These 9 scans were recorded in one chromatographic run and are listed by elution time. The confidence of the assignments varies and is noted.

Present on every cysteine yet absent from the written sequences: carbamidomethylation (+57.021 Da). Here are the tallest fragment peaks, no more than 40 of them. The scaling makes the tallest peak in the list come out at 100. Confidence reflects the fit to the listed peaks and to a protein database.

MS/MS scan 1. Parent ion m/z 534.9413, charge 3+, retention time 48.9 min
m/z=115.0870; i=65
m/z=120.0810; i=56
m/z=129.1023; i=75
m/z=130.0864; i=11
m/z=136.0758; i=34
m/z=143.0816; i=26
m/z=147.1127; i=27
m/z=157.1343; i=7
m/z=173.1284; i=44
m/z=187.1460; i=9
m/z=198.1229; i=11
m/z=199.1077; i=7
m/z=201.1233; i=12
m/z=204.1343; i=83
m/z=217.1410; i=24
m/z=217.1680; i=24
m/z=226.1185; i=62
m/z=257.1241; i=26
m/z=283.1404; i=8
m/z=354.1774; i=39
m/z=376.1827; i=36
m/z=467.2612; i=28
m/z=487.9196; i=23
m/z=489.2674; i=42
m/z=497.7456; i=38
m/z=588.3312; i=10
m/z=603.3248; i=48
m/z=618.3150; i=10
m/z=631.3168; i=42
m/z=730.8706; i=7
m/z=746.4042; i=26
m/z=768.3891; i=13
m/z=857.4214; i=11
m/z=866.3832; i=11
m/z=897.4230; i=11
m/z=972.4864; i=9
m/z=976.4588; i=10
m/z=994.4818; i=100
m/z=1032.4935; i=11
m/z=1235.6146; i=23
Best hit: AAPQGAIPEGTVIGDGK with a sodium ion in place of a proton (+21.982 Da); the site is not settled
Confidence: very likely, 90%
Lower-ranked matches: -
Protein match: PTS system mannose-specific EIIAB component (IGS65_009095, A0AAX1K2V9)
Neutral mass: 1601.802 Da
Labelled peaks:
115.0870: a2
129.1023: y1-H2O
130.0864: y1-NH3
143.0816: b2
147.1127: y1
173.1284: TV-CO internal
198.1229: PQ-CO internal
201.1233: TV internal
204.1343: y2
226.1185: PQ internal
257.1241: QGA internal
283.1404: PQG internal
354.1774: APQG internal
376.1827: y4
467.2612: PQGAI internal
489.2674: y5
497.7456: y10 2+
588.3312: y6
618.3150: y13 2+
730.8706: y15 2+
746.4042: y8
897.4230: y9
994.4818: y10
1235.6146: y13

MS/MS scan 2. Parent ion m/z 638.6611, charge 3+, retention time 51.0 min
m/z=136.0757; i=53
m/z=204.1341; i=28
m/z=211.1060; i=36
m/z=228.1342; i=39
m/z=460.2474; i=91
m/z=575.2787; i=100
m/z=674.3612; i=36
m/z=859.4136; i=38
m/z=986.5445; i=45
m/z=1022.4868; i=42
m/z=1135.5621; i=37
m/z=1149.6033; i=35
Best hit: LNEATIHLYANVN(deam)GQQK
Confidence: very likely, 90%
Lower-ranked matches: -
Error: -1.5 ppm
Protein match: ATP-dependent Clp protease ATP-binding subunit (IGS65_005135, A0AAX1JZI0)
Neutral mass: 1912.961 Da
Labelled peaks:
136.0757: Y immonium
211.1060: b2-NH3
228.1342: b2
460.2474: y4
575.2787: y5
859.4136: y8
1022.4868: y9
1135.5621: y10

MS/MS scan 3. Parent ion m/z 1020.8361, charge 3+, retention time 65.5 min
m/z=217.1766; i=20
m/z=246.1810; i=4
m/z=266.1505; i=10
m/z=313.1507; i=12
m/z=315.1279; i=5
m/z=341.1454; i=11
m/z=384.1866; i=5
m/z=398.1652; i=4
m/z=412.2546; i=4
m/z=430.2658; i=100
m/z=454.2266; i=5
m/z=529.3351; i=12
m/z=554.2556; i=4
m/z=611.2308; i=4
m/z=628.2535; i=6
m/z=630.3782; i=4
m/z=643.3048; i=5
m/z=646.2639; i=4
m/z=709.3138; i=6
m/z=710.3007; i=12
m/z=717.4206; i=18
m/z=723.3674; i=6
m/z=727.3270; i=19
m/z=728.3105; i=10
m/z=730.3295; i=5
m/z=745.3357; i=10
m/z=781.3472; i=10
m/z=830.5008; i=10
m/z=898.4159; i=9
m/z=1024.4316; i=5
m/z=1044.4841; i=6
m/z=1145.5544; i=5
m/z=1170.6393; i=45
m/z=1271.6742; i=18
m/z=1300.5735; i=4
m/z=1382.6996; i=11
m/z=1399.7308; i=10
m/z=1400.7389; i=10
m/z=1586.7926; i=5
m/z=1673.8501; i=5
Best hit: ANETETVPSQASTASSVQTPDQISTVPSVK selected as M+1
Confidence: likely, 70%
Lower-ranked matches: ANETETVPSQASTASSVQ(deam)TPDQISTVPSVK (long shot, 15%); something unlisted (long shot, 15%)
Neutral mass: 3059.486 Da (M+1 peak)
Labelled peaks under the best match:
246.1810: y2
313.1507: PSQ internal
315.1279: b3
341.1454: PDQ internal
384.1866: PSQA internal
398.1652: b4-H2O
412.2546: y4-H2O
430.2658: y4
454.2266: PDQI internal
529.3351: y5
628.2535: b6-H2O
630.3782: y6
646.2639: b6
717.4206: y7
727.3270: b7-H2O
728.3105: b7-NH3
745.3357: b7
830.5008: y8
1170.6393: y11
1271.6742: y12
1382.6996: y13-NH3
1399.7308: y13
1400.7389: y13 M+1

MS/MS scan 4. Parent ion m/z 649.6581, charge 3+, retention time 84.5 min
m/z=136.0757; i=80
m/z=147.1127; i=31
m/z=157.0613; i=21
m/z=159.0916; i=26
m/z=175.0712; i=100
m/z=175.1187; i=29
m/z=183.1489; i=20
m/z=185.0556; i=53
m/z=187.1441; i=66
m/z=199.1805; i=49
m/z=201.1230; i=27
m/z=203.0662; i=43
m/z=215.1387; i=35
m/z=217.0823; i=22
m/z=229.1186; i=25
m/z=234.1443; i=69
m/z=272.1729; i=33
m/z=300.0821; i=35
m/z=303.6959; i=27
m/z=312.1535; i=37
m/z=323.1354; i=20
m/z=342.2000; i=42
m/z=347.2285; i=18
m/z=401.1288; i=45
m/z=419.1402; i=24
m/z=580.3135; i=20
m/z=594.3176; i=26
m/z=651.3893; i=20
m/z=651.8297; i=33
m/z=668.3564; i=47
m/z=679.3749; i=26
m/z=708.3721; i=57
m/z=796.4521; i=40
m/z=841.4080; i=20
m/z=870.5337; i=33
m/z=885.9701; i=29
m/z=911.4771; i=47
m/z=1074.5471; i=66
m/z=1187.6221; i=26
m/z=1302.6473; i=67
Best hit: unassigned
Neutral mass: 1945.952 Da

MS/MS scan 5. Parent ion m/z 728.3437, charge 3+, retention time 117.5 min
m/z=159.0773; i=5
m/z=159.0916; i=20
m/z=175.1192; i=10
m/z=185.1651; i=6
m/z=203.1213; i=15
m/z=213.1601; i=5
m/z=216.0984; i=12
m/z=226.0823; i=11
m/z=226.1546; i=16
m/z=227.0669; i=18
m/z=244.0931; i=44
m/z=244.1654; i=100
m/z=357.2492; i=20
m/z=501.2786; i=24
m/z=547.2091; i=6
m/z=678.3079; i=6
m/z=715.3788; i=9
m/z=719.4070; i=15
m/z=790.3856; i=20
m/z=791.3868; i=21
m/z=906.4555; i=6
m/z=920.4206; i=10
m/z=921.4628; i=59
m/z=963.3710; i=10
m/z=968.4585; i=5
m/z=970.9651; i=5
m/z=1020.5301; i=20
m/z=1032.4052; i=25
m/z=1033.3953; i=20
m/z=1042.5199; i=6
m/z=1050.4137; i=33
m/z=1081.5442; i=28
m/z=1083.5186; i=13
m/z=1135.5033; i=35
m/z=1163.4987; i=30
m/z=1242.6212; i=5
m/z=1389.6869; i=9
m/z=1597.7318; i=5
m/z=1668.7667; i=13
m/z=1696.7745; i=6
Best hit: unassigned
Neutral mass: 2182.009 Da

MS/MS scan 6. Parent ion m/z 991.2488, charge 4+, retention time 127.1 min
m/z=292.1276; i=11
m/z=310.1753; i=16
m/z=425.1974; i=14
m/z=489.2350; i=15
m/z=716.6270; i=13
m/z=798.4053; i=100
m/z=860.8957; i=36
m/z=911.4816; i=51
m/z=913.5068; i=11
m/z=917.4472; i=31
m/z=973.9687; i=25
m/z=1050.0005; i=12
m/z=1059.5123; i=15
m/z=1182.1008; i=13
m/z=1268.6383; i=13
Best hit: VSDIHDAFREEHVNAILSTIGGFNAN(deam)EILPYLDYK
Confidence: toss-up, 40%
Lower-ranked matches: VSDIHDAFREEHVNAILSTIGGFNANEILPYLDYK selected as M+1 (long shot, 15%); something unlisted (toss-up, 45%)
Neutral mass: 3960.966 Da
Labelled peaks under the best match:
310.1753: y2
425.1974: y3
489.2350: PYLD internal
798.4053: y6
860.8957: b15 2+
911.4816: y7
917.4472: b16 2+
1059.5123: b19-NH3 2+
1268.6383: y10

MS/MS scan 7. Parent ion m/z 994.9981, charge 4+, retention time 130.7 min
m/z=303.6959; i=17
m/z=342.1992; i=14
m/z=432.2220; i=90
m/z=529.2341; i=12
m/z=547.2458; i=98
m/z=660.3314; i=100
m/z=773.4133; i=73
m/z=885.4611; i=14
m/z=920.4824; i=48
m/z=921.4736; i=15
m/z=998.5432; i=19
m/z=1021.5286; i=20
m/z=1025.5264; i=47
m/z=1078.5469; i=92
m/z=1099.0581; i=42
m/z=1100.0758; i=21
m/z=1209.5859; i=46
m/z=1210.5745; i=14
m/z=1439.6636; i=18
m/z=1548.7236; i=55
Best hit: LINKETGEIKTQEVFFGDFPLMTEMGTFIIN(deam)GAER
Confidence: very likely, 90%
Lower-ranked matches: -
Error: -0.1 ppm
Protein match: DNA-directed RNA polymerase subunit beta (rpoB, Q8DS46)
Neutral mass: 3975.963 Da
Labelled peaks:
342.1992: IIN(deam) internal
432.2220: y4
529.2341: y5-H2O
547.2458: y5
660.3314: y6
773.4133: y7
885.4611: b8
920.4824: y8
998.5432: b9
1021.5286: y9
1025.5264: b18 2+
1078.5469: y10
1099.0581: b19 2+
1209.5859: y11
1439.6636: y13

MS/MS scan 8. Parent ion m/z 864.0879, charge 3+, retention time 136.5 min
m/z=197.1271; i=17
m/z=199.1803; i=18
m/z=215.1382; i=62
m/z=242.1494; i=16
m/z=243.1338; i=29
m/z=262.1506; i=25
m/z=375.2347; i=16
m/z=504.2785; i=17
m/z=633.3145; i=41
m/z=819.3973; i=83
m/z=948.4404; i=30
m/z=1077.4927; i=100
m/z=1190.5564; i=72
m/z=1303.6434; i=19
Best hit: ELESVQTEQLELLEEWEELSR selected as M+1
Confidence: very likely, 85%
Lower-ranked matches: ELESVQTEQ(deam)LELLEEWEELSR (long shot, 5%); ELESVQ(deam)TEQLELLEEWEELSR (long shot, 5%)
Protein match: ABC transporter, ATP-binding protein (SMU_1431c, Q8DTC1)
Neutral mass: 2589.242 Da (M+1 peak)
Labelled peaks under the best match:
215.1382: a2
242.1494: QL internal
243.1338: b2
262.1506: y2
375.2347: y3
504.2785: y4
633.3145: y5
819.3973: y6
948.4404: y7
1077.4927: y8
1190.5564: y9
1303.6434: y10

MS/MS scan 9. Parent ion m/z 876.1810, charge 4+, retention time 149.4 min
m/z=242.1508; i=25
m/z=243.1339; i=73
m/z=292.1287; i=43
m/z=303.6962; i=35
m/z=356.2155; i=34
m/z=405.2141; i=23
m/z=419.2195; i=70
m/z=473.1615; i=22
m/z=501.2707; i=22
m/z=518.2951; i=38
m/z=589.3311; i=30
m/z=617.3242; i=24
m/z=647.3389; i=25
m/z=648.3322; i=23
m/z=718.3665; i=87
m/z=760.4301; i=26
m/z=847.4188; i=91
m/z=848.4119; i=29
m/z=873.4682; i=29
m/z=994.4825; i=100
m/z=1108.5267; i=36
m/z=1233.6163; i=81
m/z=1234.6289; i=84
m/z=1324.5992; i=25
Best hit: ELIYQISDYLNENDIQILN(deam)TNFEEAVSNAK
Confidence: toss-up, 50%
Lower-ranked matches: ELIYQISDYLNENDIQILNTNFEEAVSNAK selected as M+1 (long shot, 25%); something unlisted (long shot, 25%)
Neutral mass: 3500.695 Da
Labelled peaks under the best match:
242.1508: QI internal
243.1339: b2
292.1287: YQ internal
356.2155: b3
405.2141: IYQ internal
419.2195: y4
473.1615: NEND internal
501.2707: b4-H2O
518.2951: y5
589.3311: y6
647.3389: b5
718.3665: y7
760.4301: b6
847.4188: y8
994.4825: y9
1108.5267: y10
1324.5992: y12

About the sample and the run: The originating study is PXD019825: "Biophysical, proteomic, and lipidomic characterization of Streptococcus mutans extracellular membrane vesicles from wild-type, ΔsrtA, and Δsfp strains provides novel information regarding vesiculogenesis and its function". The biological material was derived from Streptococcus mutans serotype C. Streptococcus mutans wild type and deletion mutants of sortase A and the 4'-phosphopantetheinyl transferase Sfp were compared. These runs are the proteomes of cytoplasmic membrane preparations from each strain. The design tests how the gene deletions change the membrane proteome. Sample conditions: material: cytoplasmic membrane; medium: Terleckyj defined medium; genotype: srtA deletion. The proteins underwent trypsin digestion. Analysis was carried out on Q Exactive HF.